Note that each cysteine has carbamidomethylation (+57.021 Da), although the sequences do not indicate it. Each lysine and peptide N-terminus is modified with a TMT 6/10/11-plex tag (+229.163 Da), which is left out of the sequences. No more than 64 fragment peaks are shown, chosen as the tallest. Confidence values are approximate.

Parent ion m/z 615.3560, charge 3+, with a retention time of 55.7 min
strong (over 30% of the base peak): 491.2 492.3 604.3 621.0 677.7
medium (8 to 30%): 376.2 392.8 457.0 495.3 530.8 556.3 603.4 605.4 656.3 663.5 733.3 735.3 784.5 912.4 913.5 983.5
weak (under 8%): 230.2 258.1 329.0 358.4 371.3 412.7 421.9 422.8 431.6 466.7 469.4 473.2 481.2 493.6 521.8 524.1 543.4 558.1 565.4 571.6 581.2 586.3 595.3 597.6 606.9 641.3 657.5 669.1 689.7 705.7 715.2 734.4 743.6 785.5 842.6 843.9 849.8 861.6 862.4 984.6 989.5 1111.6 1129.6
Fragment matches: {"376.2": "y1 +K", "491.2": "y2 +D", "604.3": "y3 +I", "733.3": "y4 +E", "466.7": "y6²⁺ +AQ", "530.8": "y7²⁺ +Q", "656.3": "b4", "784.5": "b5 +Q", "392.8": "b5²⁺", "912.4": "b6 +Q", "457.0": "b6²⁺", "983.5": "b7 +A", "1111.6": "b8 +Q", "556.3": "b8²⁺", "621.0": "b9²⁺ +E", "677.7": "b10²⁺ +I", "735.3": "b11²⁺ +D", "473.2": "y2-H2O", "605.4": "y3 13C", "734.4": "y4 13C", "785.5": "b5 13C", "913.5": "b6 13C", "984.6": "b7 13C"}
Peptide matches:
1) LEALQQAQEIDK [99%]
Modifications: only the fixed ones; Molecular formula: C75[13C]8H140N18[15N]2O26; Error: +0.3 ppm; Intensity explained: 66%; Bonds covered: 8 of 11; Stretches of unproven order: L1-L4

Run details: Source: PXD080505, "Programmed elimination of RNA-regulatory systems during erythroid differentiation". Species listed for the study: Homo sapiens and Mus musculus. Conditions of this sample: material: sorted blood reticulocytes; method: TMT multiplexed, SPS-MS3 with FAIMS; fraction: BPRP fraction 05. The peptides come from proteins digested with trypsin. Ion dissociation was performed by CID. The fragment scans are low resolution (about ±0.5 m/z).